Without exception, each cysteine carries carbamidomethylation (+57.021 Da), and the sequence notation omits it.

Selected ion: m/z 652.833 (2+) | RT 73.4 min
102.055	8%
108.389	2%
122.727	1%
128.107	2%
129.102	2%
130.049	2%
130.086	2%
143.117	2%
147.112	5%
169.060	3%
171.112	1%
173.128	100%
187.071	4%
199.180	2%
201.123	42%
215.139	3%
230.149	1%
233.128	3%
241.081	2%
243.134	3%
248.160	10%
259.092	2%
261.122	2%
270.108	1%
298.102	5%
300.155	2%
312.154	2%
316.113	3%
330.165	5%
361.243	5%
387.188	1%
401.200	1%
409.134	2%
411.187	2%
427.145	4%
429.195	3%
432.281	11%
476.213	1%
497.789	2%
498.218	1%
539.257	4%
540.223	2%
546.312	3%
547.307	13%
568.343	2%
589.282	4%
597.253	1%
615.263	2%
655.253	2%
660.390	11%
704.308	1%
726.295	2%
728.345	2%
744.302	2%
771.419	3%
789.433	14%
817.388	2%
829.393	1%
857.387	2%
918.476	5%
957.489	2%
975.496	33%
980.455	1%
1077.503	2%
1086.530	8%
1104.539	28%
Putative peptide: SLEGEELDALTK
Certainty: 99%
Backbone bonds with an ion: 10 of 11
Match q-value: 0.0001
Source protein: Malate dehydrogenase (AXG93_4905s1040, A0A176VHL4)
Taxon: Marchantia polymorpha
Order taken from the database: S1-L2
Fragment annotation:
y1	147.112
y2	248.160
y3	361.243
y4	432.281
y5	547.307
y6	660.390
y7	789.433
y8	918.476
y9	975.496
y10	1104.539
b2	201.123
b3	330.165
b4	387.188
y1-H2O	129.102
y1-NH3	130.086
y2-H2O	230.149
y7-H2O	771.419
y9-H2O	957.489
y10-H2O	1086.530
b3-H2O	312.154
b5-H2O	498.218
a2	173.128
int(EG-H2O)	169.060
int(EG)	187.071
int(LT)	215.139
int(EE-H2O)	241.081
int(LE)	243.134
int(EE)	259.092
int(EGE-H2O)	298.102
int(LEG)	300.155
int(EGE)	316.113
int(DALT)	401.200
int(LEGE)	429.195
imm. E	102.055

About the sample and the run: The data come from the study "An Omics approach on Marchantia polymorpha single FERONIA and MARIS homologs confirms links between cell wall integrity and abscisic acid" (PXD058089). Species sampled: Marchantia polymorpha. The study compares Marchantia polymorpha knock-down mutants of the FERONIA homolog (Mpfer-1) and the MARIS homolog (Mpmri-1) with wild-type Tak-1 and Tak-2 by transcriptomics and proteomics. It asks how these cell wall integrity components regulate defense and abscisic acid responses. Sample conditions: run type: fraction series; material: thallus with rhizoids; pooled conditions: Tak-1, Tak-2, Mpfer-1, Mpmri-1; extract: strong cation exchange fractionation; fraction: SCX fraction 5. The protease here was trypsin. These are HCD spectra acquired on Q Exactive Plus.